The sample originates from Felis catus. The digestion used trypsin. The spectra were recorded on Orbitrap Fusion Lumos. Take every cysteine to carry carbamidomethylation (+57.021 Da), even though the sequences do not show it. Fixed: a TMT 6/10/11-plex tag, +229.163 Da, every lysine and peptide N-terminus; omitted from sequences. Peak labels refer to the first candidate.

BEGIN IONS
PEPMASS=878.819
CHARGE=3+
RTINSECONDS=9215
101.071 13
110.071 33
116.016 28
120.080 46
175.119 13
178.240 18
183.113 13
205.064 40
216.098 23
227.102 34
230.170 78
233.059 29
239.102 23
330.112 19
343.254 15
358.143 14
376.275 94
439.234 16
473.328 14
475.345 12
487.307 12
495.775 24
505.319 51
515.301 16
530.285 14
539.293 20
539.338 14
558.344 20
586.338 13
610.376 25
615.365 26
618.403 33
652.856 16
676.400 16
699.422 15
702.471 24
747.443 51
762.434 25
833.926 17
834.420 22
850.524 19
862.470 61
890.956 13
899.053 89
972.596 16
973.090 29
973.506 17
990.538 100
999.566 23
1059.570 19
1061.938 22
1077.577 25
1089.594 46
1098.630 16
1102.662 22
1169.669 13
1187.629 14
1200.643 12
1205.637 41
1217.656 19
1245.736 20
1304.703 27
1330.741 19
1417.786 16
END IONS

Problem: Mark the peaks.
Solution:
y(1)	376.275
y(2)	505.319
y(3)	618.403
y(4)	747.443
y(5)	862.470
y(7)	1089.594
y(8)	1217.656
y(9)	1330.741
b(1)	343.254
b(3)	558.344
b(4)	615.365
b(5)	762.434
b(7)	990.538
b(8)	1077.577
b(9)	1205.637
b(10)	1304.703
b(11)	1417.786
y(2)-18	487.307
b(8)-18	1059.570
b(9)-18	1187.629
internal-SQ	216.098
Imm-Q	101.071
Imm-F	120.080
tag ion	230.170

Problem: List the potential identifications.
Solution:
- ISQGFDISQVLQVQDELEK	99%
Probable co-eluting peptide: VADALTQAVAHMDDLPTAMSALSDLHAYK [z=4] - b(3) 515.301, y(2) 539.338, b(4) 586.338, y(3) 610.376, b(5) 699.422, b(8) 999.566, b(9) 1098.630, b(10) 1169.669